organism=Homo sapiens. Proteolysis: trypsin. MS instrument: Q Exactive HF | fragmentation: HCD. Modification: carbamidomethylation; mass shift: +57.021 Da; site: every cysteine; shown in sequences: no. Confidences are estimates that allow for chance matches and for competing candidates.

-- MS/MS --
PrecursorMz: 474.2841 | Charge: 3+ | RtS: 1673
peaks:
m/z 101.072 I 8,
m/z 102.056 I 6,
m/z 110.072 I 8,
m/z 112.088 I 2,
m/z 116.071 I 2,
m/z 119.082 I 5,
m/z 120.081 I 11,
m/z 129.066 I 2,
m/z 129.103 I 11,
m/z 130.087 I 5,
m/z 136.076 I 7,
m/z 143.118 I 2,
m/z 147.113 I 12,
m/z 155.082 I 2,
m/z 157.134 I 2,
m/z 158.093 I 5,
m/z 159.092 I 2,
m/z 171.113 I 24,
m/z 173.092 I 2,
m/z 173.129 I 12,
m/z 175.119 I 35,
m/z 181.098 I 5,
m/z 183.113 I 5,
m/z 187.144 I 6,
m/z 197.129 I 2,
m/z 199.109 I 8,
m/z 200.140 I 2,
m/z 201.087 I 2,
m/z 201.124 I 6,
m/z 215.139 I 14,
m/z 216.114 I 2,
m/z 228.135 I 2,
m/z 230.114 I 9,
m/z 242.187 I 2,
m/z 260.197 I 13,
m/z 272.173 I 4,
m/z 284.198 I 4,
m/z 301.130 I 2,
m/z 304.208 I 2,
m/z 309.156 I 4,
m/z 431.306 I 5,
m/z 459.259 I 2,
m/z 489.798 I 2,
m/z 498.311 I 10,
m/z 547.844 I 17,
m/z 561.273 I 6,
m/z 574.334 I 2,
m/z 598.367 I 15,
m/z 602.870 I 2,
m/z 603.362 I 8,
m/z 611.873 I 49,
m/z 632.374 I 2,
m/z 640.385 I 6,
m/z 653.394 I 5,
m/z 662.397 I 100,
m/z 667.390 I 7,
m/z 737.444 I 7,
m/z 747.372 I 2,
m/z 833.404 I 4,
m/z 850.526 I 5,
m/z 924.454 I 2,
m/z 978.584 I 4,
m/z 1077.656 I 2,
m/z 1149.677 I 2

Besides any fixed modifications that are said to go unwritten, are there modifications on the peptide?
Nope.

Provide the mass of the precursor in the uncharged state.
1419.830 Da, where the mass equals 3 times (m/z − 1.00728).

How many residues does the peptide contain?
12 residues long.

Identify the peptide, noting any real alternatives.
PTQVQLRPVQVR (confidence 0.99)

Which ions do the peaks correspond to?
175.12 = y1 +R, 598.37 = y5, 498.31 = y8^2+ +QLR, 547.84 = y9^2+ +V, 611.87 = y10^2+ +Q, 662.40 = y11^2+ +T, 199.11 = b2 +PT, 574.33 = b10^2+, 158.09 = y1-NH3, 737.44 = y6-NH3, 850.53 = y7-NH3, 978.58 = y8-NH3, 489.80 = y8-NH3^2+, 1077.66 = y9-NH3, 603.36 = y10-NH3^2+, 653.39 = y11-H2O^2+, 181.10 = b2-H2O, 309.16 = b3-H2O, 171.11 = a2, 197.13 = int(PV), 200.14 = int(QV-CO), 228.14 = int(QV), 230.11 = int(TQ), 101.07 = imm. Q, 112.09 = imm. R-NH3

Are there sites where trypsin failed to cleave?
None present.

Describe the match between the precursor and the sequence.
Theoretical m/z = 474.2843, thus error = -0.4 ppm.

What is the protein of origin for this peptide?
Platelet-derived growth factor subunit B (PDGFB, P01127), residues 143 to 154.